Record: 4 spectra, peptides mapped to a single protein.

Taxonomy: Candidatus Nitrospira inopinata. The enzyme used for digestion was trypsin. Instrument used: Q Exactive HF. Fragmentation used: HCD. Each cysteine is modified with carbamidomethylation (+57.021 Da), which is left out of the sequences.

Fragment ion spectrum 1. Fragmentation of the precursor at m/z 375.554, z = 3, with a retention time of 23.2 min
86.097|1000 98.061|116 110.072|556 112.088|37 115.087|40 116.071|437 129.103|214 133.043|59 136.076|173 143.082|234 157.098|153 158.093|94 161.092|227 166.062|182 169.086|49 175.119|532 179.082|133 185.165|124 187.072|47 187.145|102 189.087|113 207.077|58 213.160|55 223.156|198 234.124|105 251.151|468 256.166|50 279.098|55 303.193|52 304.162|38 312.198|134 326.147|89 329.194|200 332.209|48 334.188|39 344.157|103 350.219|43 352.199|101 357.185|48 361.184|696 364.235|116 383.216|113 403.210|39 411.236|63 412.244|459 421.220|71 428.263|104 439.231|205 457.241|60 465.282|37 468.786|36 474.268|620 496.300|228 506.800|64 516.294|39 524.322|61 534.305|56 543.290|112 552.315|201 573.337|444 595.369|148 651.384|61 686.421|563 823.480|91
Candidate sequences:
1. STIHLVIGER: firm
Fragment matches:
86.097 → imm L/I
110.072 → imm H
112.088 → imm R-17
158.093 → y1-17
161.092 → a2
175.119 → y1
185.165 → LV-28 internal
187.072 → GE internal
189.087 → b2
213.160 → LV internal
223.156 → IH-28 internal
251.151 → IH internal
304.162 → y2
334.188 → TIH-18 internal
344.157 → y3-17
350.219 → HLV internal
352.199 → TIH internal
361.184 → y3
364.235 → IHL internal
411.236 → a4
412.244 → y7(2+)
421.220 → b4-18
439.231 → b4
457.241 → y4-17
465.282 → TIHL internal
468.786 → y8(2+)
474.268 → y4
524.322 → a5
534.305 → b5-18
552.315 → b5
573.337 → y5
651.384 → b6
686.421 → y6
823.480 → y7

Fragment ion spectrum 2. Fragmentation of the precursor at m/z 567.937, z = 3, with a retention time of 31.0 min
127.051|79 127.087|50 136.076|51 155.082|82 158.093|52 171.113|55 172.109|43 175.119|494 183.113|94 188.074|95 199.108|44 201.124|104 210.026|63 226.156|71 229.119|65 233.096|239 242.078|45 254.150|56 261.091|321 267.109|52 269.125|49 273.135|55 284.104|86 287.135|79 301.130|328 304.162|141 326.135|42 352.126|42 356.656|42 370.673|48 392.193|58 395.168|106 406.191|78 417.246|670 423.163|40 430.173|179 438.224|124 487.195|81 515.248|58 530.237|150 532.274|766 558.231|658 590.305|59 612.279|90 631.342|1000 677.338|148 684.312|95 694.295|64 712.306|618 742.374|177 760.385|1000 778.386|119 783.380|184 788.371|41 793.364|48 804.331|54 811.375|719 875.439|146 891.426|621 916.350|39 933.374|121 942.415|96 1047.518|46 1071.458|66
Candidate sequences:
1. YHEGAPGVMEVDLER: firm
Fragment matches:
127.087 → PG-28 internal
136.076 → imm Y
155.082 → PG internal
158.093 → y1-17
175.119 → y1
201.124 → EV-28 internal
229.119 → EV internal
233.096 → ME-28 internal
254.150 → PGV internal
261.091 → ME internal
267.109 → HE internal
273.135 → a2
287.135 → y2-17
301.130 → b2
304.162 → y2
356.656 → b7(2+)
395.168 → HEGA internal
406.191 → b8(2+)
417.246 → y3
430.173 → b3
487.195 → b4
515.248 → y4-17
530.237 → a5
532.274 → y4
558.231 → b5
631.342 → y5
684.312 → a7
694.295 → b7-18
712.306 → b7
742.374 → y6-18
760.385 → y6
783.380 → a8
793.364 → b8-18
811.375 → b8
891.426 → y7
942.415 → b9
1047.518 → y9
1071.458 → b10

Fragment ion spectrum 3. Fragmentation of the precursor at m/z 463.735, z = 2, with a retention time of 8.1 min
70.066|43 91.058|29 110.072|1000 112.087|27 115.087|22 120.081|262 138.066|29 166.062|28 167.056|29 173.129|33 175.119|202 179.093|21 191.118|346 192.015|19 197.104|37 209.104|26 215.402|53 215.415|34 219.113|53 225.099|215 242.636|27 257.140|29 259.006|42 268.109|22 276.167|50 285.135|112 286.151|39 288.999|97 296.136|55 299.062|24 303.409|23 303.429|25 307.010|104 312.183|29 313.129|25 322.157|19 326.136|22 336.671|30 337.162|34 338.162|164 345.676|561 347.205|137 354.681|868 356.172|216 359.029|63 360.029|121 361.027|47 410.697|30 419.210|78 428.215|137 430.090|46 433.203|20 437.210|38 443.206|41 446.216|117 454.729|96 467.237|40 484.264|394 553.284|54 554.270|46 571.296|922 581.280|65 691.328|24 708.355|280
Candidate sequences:
1. AFHSHATR: firm
Fragment matches:
110.072 → imm H
112.087 → imm R-17
120.081 → imm F
175.119 → y1
191.118 → a2
197.104 → HS-28 internal
209.104 → HA internal
219.113 → b2
225.099 → HS internal
242.636 → y4(2+)
257.140 → FH-28 internal
276.167 → y2
285.135 → FH internal
286.151 → y5(2+)
296.136 → SHA internal
338.162 → b3-18
345.676 → y6-18(2+)
347.205 → y3
354.681 → y6(2+)
356.172 → b3
419.210 → y7-18(2+)
428.215 → y7(2+)
443.206 → b4
454.729 → precursor-18(2+)
467.237 → y4-17
484.264 → y4
553.284 → y5-18
554.270 → y5-17
571.296 → y5
691.328 → y6-17
708.355 → y6

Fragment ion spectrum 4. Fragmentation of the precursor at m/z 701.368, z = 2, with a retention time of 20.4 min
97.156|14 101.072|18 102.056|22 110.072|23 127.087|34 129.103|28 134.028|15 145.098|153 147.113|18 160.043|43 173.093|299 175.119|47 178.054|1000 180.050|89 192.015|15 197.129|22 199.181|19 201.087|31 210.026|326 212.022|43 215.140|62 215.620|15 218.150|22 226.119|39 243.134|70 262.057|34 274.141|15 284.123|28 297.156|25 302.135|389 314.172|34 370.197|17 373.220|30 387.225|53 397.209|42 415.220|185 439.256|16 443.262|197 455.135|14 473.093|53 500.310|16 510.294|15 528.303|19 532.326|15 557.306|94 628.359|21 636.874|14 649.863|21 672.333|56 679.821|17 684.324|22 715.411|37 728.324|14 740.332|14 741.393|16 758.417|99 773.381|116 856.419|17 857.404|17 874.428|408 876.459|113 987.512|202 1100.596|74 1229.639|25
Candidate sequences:
1. TAELITTDNPQAK: firm
Fragment matches:
101.072 → imm Q
102.056 → imm E
129.103 → y1-18
145.098 → a2
147.113 → y1
173.093 → b2
197.129 → IT-18 internal
201.087 → AE internal
215.140 → IT internal
218.150 → y2
226.119 → PQ internal
243.134 → EL internal
274.141 → a3
284.123 → b3-18
297.156 → PQA internal
302.135 → b3
314.172 → AEL internal
387.225 → a4
397.209 → b4-18
415.220 → b4
443.262 → y4
500.310 → a5
510.294 → b5-18
528.303 → b5
557.306 → y5
672.333 → y6
773.381 → y7
856.419 → y8-18
857.404 → y8-17
874.428 → y8
987.512 → y9
1100.596 → y10
1229.639 → y11

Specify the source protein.
Plastocyanin-like domain-containing protein (NITINOP_0723, A0A0S4KVS0).